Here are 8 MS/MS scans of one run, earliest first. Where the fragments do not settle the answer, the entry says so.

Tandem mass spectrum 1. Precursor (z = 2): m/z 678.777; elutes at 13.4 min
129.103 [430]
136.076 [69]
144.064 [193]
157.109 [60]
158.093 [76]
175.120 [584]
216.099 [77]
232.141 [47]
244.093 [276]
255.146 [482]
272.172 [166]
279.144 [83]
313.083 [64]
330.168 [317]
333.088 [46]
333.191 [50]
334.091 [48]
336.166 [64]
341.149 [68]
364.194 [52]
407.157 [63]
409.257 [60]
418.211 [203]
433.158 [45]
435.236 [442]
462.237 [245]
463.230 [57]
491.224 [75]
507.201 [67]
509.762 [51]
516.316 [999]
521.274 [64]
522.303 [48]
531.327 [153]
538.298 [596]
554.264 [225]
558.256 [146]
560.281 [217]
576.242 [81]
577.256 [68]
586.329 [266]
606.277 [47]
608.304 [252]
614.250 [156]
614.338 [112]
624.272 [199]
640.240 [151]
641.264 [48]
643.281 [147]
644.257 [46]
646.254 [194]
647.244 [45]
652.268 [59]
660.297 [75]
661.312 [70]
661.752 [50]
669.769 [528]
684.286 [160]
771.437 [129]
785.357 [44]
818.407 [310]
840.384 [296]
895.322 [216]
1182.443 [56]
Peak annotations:
175.120,y1 +R
333.191,y3 +AS
462.237,y4 +E
577.256,y5 +D
785.357,y7 +HA
614.250,y10++ +QYE[+21.9819]
895.322,b7
1182.443,b10 +EAS
157.109,y1-H2O
158.093,y1-NH3
669.769,precursor-H2O++
136.076,Y immonium
Likeliest peptide: EQYEHADEASR and a sodium ion in place of a proton (+21.982 Da), position not fixed by the fragments (90%)

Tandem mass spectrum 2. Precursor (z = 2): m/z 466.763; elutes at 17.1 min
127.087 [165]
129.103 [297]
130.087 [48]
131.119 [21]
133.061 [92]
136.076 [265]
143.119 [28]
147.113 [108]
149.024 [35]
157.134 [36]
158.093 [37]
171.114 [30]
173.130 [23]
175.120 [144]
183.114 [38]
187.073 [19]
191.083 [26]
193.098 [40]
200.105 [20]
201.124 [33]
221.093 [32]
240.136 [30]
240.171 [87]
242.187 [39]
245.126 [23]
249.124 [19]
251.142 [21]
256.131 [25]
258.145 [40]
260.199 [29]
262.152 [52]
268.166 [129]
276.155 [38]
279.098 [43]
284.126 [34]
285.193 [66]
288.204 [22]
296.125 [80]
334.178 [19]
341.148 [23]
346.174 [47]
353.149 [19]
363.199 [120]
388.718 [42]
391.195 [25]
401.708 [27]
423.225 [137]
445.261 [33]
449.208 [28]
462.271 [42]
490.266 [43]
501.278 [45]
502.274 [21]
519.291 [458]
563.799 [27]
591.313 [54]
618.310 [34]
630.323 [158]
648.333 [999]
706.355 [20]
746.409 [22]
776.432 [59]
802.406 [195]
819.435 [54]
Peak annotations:
175.120,y1 +R
391.195,y3 +TD
519.291,y4 +K
648.333,y5 +E
285.193,b2 +K[+43.0058]I
158.093,y1-NH3
501.278,y4-H2O
251.142,y4-H2O++
630.323,y5-H2O
268.166,b2-NH3
240.136,int(EK-H2O)
258.145,int(EK)
Likeliest peptide: K[+43.0058]IEKTDR (90%)
PTMs: carbamylation on K1
Formula: C38H69N13O14

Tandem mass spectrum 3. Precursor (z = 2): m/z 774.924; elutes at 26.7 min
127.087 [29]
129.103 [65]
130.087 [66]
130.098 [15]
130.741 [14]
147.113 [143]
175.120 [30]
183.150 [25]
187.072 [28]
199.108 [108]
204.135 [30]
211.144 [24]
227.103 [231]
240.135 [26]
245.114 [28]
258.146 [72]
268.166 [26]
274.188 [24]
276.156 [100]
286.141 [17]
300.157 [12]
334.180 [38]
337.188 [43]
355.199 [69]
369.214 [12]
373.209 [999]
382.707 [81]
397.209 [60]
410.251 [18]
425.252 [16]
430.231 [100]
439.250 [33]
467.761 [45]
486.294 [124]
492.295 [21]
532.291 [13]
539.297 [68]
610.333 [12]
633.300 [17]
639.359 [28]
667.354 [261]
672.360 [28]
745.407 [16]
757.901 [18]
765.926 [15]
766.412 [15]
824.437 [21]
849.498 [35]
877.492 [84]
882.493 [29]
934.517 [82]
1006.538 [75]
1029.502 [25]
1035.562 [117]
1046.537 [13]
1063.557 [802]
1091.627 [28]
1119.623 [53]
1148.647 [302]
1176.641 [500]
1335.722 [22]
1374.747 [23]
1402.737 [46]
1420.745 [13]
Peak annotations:
147.113,y1 +K
276.156,y2 +E
373.209,y3 +P
486.294,y4 +I
672.360,y6 +GE
882.493,y8 +PL
1335.722,y12
410.251,b3 +[+57.0215]-RPV
539.297,b4 +E
667.354,b5 +Q
382.707,b6++ +P
877.492,b7 +L
439.250,b7++
934.517,b8 +G
467.761,b8++
1063.557,b9 +E
1176.641,b10 +I
1402.737,b12 +PE
129.103,y1-H2O
130.087,y1-NH3
258.146,y2-H2O
355.199,y3-H2O
1046.537,b9-NH3
639.359,a5
849.498,a7
1035.562,a9
1148.647,a10
1374.747,a12
765.926,precursor-H2O++
766.412,precursor-NH3++
183.150,int(PL-CO)
187.072,int(GE)
199.108,int(PE-CO)
211.144,int(PL)
227.103,int(PE)
268.166,int(PLG)
300.157,int(LGE)
397.209,int(PLGE)
Likeliest peptide: [+57.0215]-RPVEQPLGEIPEK (70%)

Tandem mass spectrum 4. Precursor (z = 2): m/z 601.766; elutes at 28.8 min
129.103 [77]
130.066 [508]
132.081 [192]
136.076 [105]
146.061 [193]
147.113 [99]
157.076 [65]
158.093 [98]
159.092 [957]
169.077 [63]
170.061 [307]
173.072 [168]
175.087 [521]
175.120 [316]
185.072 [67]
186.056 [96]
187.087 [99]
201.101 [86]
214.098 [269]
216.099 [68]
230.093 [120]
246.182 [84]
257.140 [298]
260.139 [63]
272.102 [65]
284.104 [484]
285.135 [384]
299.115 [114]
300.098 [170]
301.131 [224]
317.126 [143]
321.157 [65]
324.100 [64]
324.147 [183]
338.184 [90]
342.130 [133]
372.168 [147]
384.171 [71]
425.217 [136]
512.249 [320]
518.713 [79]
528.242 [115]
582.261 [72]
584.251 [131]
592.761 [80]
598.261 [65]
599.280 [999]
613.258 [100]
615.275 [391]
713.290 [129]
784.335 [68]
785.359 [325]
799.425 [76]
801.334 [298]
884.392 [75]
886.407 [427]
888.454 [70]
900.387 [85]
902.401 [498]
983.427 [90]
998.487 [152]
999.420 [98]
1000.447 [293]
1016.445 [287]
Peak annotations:
175.120,y1 +R
338.184,y2 +Y
425.217,y3 +S
512.249,y4 +S
599.280,y5 +S
902.401,y7 +TW[+15.9949]
1016.445,y8 +N
301.131,b2 +WN
158.093,y1-NH3
321.157,y2-NH3
784.335,y6-NH3
884.392,y7-H2O
999.420,y8-NH3
284.104,b2-NH3
384.171,b3-H2O
592.761,precursor-H2O++
136.076,Y immonium
159.092,W immonium
Likeliest peptide: WNTW[+15.9949]SSSYR (60%); W[+15.9949]NTWSSSYR (5%)

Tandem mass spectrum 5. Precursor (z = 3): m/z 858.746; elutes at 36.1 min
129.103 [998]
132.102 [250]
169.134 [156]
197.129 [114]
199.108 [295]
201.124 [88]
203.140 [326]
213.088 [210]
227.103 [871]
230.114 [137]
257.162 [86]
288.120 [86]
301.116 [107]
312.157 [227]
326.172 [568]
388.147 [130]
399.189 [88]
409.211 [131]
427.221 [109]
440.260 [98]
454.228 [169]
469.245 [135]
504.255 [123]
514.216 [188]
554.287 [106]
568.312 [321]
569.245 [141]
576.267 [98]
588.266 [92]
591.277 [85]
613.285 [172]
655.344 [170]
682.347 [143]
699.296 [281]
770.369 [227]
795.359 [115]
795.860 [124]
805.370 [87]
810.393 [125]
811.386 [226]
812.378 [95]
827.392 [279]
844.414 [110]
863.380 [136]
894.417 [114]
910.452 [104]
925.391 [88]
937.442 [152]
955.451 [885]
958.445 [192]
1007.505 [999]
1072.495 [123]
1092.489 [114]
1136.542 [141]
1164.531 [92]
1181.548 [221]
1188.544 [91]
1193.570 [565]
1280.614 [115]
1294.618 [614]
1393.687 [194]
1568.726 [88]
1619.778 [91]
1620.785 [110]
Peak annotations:
132.102,y1 +L
203.140,y2 +A
1620.785,y15
257.162,b3 +GAK
469.245,b5 +PD
568.312,b6 +V
655.344,b7 +S
795.860,b16++
958.445,b19++ +PVE
937.442,b10-NH3
Likeliest peptide: GAKPDVSNGQPEVTGEPVELNTQAL with an aluminium ion in place of three protons (+23.958 Da); the site is not settled (40%)

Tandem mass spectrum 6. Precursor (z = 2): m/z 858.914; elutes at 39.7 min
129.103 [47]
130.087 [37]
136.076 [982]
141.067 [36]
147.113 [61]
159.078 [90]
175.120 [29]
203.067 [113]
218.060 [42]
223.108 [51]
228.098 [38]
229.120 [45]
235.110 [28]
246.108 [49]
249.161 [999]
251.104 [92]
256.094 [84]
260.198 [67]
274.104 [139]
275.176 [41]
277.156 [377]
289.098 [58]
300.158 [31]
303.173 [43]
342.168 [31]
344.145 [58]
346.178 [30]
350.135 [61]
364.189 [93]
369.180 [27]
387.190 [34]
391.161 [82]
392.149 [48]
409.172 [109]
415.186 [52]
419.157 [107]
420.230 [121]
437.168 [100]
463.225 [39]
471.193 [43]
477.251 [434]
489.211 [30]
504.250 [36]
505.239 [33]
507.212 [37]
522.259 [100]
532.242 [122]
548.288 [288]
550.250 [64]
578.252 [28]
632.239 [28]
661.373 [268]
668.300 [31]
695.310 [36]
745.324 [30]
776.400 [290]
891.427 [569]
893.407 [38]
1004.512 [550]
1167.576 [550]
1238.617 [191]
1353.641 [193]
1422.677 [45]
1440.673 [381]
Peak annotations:
147.113,y1 +K
260.198,y2 +I
420.230,y3 +C[+57.0215]
477.251,y4 +G
548.288,y5 +A
661.373,y6 +L
776.400,y7 +D
891.427,y8 +N[+0.9840]
1004.512,y9 +L
1167.576,y10 +Y
1238.617,y11 +A
1353.641,y12 +N[+0.9840]
1440.673,y13 +S
277.156,b2 +LY
364.189,b3 +S
550.250,b5 +N[+0.9840]A
129.103,y1-H2O
130.087,y1-NH3
346.178,b3-H2O
532.242,b5-H2O
695.310,b6-H2O
249.161,a2
522.259,a5
203.067,int(SN[+0.9840])
218.060,int(GC[+57.0215])
223.108,int(YS-CO)
229.120,int(LN[+0.9840])
235.110,int(AY)
251.104,int(YS)
256.094,int(SN[+0.9840]A-H2O)
274.104,int(SN[+0.9840]A)
289.098,int(AGC[+57.0215])
300.158,int(DLA)
344.145,int(LN[+0.9840]D)
350.135,int(N[+0.9840]AY)
415.186,int(N[+0.9840]DLA)
437.168,int(YSN[+0.9840]A)
507.212,int(YLN[+0.9840]D)
136.076,Y immonium
Likeliest peptide: LYSN[+0.9840]AYLN[+0.9840]DLAGC[+57.0215]IK (99%)
PTMs: deamidation on N4, deamidation on N8 and carbamidomethylation on C13
Formula: C76H117N17O26S

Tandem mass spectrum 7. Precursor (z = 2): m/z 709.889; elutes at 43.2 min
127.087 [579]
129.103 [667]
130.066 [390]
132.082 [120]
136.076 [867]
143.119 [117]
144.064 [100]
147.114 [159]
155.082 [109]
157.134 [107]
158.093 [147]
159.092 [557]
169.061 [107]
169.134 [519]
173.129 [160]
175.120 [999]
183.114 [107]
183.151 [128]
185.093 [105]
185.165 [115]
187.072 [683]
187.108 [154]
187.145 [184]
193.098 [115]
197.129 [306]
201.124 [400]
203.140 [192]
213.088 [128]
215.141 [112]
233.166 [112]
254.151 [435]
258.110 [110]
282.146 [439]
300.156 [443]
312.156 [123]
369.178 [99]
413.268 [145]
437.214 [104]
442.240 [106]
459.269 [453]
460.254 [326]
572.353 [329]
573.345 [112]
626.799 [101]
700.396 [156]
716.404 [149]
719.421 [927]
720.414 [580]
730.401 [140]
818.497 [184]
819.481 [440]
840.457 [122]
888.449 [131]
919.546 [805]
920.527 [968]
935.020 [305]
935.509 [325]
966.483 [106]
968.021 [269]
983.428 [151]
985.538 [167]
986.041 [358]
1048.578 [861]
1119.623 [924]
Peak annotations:
175.120,y1 +R
459.269,y4 +GLN
572.353,y5 +L
719.421,y6 +F
818.497,y7 +V
919.546,y8 +T
1048.578,y9 +Q[+0.9840]
1119.623,y10 +A
187.072,b2 +EG
300.156,b3 +I
158.093,y1-NH3
442.240,y4-NH3
169.061,b2-H2O
282.146,b3-H2O
Likeliest peptide: EGIAQ[+0.9840]TVFLGLNR (75%); EGIAQTVFLGLN[+0.9840]R (10%)

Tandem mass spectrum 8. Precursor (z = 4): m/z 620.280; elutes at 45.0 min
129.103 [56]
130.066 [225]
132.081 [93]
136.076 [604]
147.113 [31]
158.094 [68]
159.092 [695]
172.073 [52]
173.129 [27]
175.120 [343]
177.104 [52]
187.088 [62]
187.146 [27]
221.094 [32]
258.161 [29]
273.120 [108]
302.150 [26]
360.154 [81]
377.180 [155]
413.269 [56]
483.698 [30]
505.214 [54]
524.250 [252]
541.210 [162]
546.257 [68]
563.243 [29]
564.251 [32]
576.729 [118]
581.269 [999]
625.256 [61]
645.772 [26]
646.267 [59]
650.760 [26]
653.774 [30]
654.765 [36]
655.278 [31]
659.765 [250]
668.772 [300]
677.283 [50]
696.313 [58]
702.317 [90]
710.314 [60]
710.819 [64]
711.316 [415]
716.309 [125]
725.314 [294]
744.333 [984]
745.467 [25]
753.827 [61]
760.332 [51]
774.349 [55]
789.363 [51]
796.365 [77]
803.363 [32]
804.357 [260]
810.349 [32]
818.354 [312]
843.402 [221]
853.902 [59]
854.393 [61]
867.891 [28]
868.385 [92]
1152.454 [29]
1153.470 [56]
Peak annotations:
175.120,y1 +R
377.180,y3 +SD
524.250,y4 +F
581.269,y5 +G
744.333,y6 +Y
843.402,y7 +V
172.073,b2 +GN
273.120,b3 +T
1152.454,b11
158.094,y1-NH3
360.154,y3-NH3
221.094,int(YG)
136.076,Y immonium
159.092,W immonium
Likeliest peptide: GNTIEIQGDDAPSLWVYGFSDR and a calcium ion in place of two protons (+37.947 Da), position not fixed by the fragments (40%)

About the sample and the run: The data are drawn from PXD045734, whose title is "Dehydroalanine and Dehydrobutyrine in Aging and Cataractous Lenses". Derived from Homo sapiens. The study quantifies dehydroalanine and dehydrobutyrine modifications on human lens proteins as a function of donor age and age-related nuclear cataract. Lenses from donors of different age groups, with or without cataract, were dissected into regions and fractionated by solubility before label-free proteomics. The sample was digested using trypsin. The spectra come from Q Exactive, and fragmentation was by HCD.